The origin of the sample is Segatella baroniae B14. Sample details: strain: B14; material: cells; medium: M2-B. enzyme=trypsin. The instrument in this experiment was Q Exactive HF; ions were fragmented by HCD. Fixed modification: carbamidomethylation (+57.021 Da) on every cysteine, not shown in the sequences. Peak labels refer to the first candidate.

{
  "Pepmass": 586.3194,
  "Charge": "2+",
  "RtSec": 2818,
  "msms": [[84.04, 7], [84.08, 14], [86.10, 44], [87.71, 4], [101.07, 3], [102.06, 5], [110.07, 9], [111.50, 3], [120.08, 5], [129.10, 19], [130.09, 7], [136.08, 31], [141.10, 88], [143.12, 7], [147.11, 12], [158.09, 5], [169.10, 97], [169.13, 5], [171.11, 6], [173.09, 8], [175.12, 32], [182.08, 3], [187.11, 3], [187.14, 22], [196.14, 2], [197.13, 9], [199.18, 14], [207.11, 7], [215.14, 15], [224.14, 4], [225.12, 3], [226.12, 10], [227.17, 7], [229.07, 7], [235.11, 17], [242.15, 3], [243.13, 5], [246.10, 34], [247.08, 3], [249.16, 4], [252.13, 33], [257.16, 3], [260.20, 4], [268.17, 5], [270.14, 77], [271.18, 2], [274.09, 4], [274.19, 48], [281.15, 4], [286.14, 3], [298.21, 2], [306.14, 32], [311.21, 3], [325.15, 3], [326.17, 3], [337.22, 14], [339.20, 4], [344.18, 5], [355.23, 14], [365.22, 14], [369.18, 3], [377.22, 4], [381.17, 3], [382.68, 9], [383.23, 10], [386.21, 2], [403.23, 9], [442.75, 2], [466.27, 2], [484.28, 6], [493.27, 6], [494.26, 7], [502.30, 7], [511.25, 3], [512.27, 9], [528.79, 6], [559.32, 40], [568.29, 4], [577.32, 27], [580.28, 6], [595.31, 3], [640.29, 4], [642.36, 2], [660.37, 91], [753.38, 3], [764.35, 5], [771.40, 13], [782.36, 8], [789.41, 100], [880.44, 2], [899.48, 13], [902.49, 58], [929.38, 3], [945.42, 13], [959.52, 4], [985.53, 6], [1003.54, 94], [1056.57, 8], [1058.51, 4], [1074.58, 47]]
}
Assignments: 789.41 is y7 | 169.10 is b2 | 1003.54 is y9 | 660.37 is y6 | 141.10 is a2 | 270.14 is b3 | 902.49 is y8 | 274.19 is y2 | 1074.58 is y10 | 86.10 is imm. L/I | 559.32 is y5 | 252.13 is b3-H2O | 175.12 is y1 | 577.32 is parent-H2O^2 | 187.14 is int. TL-CO | 215.14 is int. TL | 355.23 is a4 | 365.22 is b4-H2O | 771.40 is y7-H2O | 383.23 is b4 | 512.27 is b5 | 197.13 is int. TL-H2O | 403.23 is y3 | 173.09 is int. AT | 1056.57 is y10-H2O | 84.04 is imm. E-H2O | 502.30 is y4 | 494.26 is b5-H2O | 528.79 is y10-H2O^2 | 484.28 is a5 | 985.53 is y9-H2O | 493.27 is y9-H2O^2 | 243.13 is int. LE | 158.09 is y1-NH3 | 344.18 is int. TLE | 102.06 is imm. E | 225.12 is int. LE-H2O | 595.31 is b6-H2O | 257.16 is y2-NH3 | 286.14 is int. GVE | 242.15 is a3 | 326.17 is int. TLE-H2O | 386.21 is y3-NH3 | 880.44 is b9-H2O | 642.36 is y6-H2O | 442.75 is y8-H2O^2
First choice: PATLETGVEVR
Confidence: near certain
Chemical formula: C50H86N14O18
Theoretical neutral mass: 1170.6245 Da
Mass error: -0.2 ppm
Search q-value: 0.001
From protein: Elongation factor P (efp, D8DU64)
Observed mass: 1170.624 Da